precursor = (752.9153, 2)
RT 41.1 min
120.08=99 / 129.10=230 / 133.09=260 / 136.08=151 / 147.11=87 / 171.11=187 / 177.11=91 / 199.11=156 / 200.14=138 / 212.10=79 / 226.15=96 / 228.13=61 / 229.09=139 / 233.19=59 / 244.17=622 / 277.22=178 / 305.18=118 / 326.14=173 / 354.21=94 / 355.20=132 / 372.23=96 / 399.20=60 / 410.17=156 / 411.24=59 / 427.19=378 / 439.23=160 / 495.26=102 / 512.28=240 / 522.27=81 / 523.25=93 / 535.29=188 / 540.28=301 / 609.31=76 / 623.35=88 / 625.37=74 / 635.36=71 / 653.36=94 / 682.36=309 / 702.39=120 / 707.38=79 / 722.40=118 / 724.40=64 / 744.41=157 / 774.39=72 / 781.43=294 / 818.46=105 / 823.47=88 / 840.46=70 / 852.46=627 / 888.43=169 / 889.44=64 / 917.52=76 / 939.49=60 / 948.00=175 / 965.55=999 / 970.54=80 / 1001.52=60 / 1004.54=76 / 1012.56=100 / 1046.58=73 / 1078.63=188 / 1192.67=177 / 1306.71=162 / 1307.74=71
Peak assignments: y8 at 965.55, y7 at 852.46, y2 at 244.17, b4 at 427.19, y5 at 682.36, b5 at 540.28, y6 at 781.43, a5 at 512.28, y1-18 at 129.10, y9 at 1078.63, y4 at 535.29, a2 at 171.11, y10 at 1192.67, int. PNN at 326.14, y11 at 1306.71, int. PNNI at 439.23, p-17^2 at 744.41, b4-17 at 410.17, b2 at 199.11, Imm-Y at 136.08, int. NN at 229.09, int. NI-28 at 200.14, y3-17 at 355.20, y12^2 at 702.39, Imm-F at 120.08, y2-18 at 226.15, y3 at 372.23, b6 at 653.36, y3-18 at 354.21, b5-17 at 523.25, int. PNNILA at 623.35, b8 at 823.47, y1 at 147.11, b5-18 at 522.27, b9 at 970.54, int. PN at 212.10, b7-17 at 707.38, a6 at 625.37, b6-18 at 635.36, b7 at 724.40, int. NI at 228.13, a4 at 399.20
Best match: TPNNILAVFYQPK, 99%
Molecular formula: C71H109N17O19
Error: +5.0 ppm
Bonds covered: 12 of 12
Source protein: tRNA/rRNA methyltransferase (SpoU) (Celly_0648, F0RB81)

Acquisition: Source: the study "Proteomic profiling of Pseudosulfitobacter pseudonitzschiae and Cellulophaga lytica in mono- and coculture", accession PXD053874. The study covers Cellulophaga lytica and Pseudosulfitobacter pseudonitzschiae. Experimental condition: material: cells from agar colonies; medium: RMAR agar (1.2% agar). Digestion enzyme: trypsin. MS instrument: Orbitrap Exploris 480 | fragmentation: HCD.